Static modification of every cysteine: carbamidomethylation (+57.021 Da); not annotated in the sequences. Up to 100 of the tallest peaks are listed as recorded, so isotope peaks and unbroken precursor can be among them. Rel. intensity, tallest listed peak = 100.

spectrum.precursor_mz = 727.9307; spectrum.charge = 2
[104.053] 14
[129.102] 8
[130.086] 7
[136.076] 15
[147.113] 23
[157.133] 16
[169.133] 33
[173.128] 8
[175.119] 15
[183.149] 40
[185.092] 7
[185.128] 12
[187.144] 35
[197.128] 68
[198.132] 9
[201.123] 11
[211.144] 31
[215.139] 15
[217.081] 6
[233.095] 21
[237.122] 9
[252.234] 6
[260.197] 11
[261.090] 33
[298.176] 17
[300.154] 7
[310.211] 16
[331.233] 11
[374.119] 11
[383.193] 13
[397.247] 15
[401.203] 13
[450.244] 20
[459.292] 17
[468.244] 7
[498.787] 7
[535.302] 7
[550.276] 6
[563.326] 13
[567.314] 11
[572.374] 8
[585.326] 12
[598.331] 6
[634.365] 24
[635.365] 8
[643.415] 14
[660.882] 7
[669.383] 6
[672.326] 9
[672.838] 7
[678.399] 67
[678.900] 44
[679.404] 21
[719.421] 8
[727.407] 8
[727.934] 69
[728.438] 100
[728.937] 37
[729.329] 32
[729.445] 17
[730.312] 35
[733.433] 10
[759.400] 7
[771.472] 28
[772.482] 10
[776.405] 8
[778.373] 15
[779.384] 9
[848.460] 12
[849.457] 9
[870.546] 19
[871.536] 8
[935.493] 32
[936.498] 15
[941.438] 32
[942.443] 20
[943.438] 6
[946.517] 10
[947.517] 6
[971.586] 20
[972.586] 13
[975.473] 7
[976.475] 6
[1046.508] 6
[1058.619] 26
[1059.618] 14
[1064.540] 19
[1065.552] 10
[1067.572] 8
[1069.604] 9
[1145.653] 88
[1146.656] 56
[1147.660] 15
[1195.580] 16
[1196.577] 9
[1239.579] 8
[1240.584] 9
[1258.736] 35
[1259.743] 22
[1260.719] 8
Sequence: VPISSTVQAIQAIK (firm)
Modifications: none | Theoretical neutral mass: 1453.8504 Da | Matched intensity: 60% | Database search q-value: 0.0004 | Neutral mass: 1453.847 Da | Specificity: one end was not made by the enzyme
Annotation:
- y1, 147.113
- y2, 260.197
- y3, 331.233
- y4, 459.292
- y5, 572.374
- y6, 643.415
- y7, 771.472
- y8, 870.546
- y9, 971.586
- y10, 1058.619
- y11, 1145.653
- y12, 1258.736
- y13++, 678.399
- b2, 197.128
- b3, 310.211
- b4, 397.247
- b6, 585.326
- y1-H2O, 129.102
- y1-NH3, 130.086
- y13-H2O++, 669.383
- b6-H2O, 567.314
- a2, 169.133
- prec-NH3++, 719.421
- prec++, 727.934
- internal AI-CO, 157.133
- internal IS-CO, 173.128
- internal PI-CO, 183.149
- internal AI, 185.128
- internal IS, 201.123
- internal PI, 211.144
- internal PIS, 298.176
- b2 isotope, 198.132
- y13++ isotope, 678.900
- y13++ 2nd isotope, 679.404
- prec++ isotope, 728.438
- prec++ 2nd isotope, 728.937
- prec++ 3rd isotope, 729.445
- y7 isotope, 772.482
- y9 isotope, 972.586
- y10 isotope, 1059.618
- y11 isotope, 1146.656
- y11 2nd isotope, 1147.660
- y12 isotope, 1259.743

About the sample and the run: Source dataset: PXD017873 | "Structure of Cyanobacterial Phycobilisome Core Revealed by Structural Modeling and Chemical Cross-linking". In terms of species, the sample is from Synechocystis sp. PCC 6803 substr. GT-S. Experimental condition: treatment: BS3 chemical cross-linking. The sample was digested using trypsin. Analysis was carried out on Q Exactive HF.